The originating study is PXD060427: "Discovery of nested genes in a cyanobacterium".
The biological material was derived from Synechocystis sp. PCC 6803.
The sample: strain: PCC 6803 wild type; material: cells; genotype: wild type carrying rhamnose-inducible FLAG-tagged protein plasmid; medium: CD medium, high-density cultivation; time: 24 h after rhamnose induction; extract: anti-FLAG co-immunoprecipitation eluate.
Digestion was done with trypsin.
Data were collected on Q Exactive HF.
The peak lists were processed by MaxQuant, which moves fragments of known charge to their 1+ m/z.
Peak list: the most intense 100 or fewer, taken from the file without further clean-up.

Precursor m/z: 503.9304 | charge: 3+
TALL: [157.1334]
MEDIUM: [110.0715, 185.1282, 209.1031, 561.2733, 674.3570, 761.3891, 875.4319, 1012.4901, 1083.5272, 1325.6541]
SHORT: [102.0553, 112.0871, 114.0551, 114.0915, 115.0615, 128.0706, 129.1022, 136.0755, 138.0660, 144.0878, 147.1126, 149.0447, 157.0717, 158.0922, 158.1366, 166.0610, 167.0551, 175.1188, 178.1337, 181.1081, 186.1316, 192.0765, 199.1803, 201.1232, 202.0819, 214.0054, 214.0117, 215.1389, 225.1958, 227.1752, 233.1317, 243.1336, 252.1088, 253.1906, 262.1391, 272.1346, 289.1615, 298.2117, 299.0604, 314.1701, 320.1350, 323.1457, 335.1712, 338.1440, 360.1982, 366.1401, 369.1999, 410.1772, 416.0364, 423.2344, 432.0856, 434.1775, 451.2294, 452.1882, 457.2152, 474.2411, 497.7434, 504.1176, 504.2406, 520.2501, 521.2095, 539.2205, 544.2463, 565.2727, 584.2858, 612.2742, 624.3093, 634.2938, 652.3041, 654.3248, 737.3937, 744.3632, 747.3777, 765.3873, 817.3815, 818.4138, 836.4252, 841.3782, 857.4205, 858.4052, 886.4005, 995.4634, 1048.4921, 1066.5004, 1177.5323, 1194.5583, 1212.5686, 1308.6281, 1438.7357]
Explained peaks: 102.0553 = imm(E), 110.0715 = imm(H), 112.0871 = imm(R-17), 157.1334 = a2, 158.0922 = y1-17, 158.1366 = a2 isotope, 175.1188 = y1, 181.1081 = AH-28 internal, 185.1282 = b2, 186.1316 = b2 isotope, 199.1803 = II-28 internal, 201.1232 = SL internal, 202.0819 = NS internal, 209.1031 = AH internal, 215.1389 = IE-28 internal, 227.1752 = II internal, 243.1336 = IE internal, 252.1088 = HN internal, 272.1346 = y2-17, 289.1615 = y2, 298.2117 = b3, 314.1701 = IEA internal, 320.1350 = EAH-18 internal, 323.1457 = AHN internal, 338.1440 = EAH internal, 360.1982 = y3, 410.1772 = AHNS internal, 451.2294 = IEAH internal, 452.1882 = EAHN internal, 457.2152 = y4-17, 474.2411 = y4, 497.7434 = y9-18(2+), 544.2463 = y5-17, 561.2733 = y5, 654.3248 = y12-18(2+), 674.3570 = y6, 744.3632 = y7-17, 761.3891 = y7, 818.4138 = b8-18, 836.4252 = b8, 857.4205 = y8-18, 858.4052 = y8-17, 875.4319 = y8, 995.4634 = y9-17, 1012.4901 = y9, 1066.5004 = y10-17, 1083.5272 = y10, 1194.5583 = y11-18, 1212.5686 = y11, 1308.6281 = y12-17, 1325.6541 = y12, 1438.7357 = y13
Proposed peptide: AIIEAHNSLSNANR
Match probability: 0.99
Alternatives: none found
Modifications: none; Molecular formula: C62H104N22O22; Monoisotopic mass: 1508.7696 Da; Precursor mass error: -0.1 ppm; Bonds covered: 13 of 13; Organism: Synechocystis sp.; Residues whose order the peaks leave open: none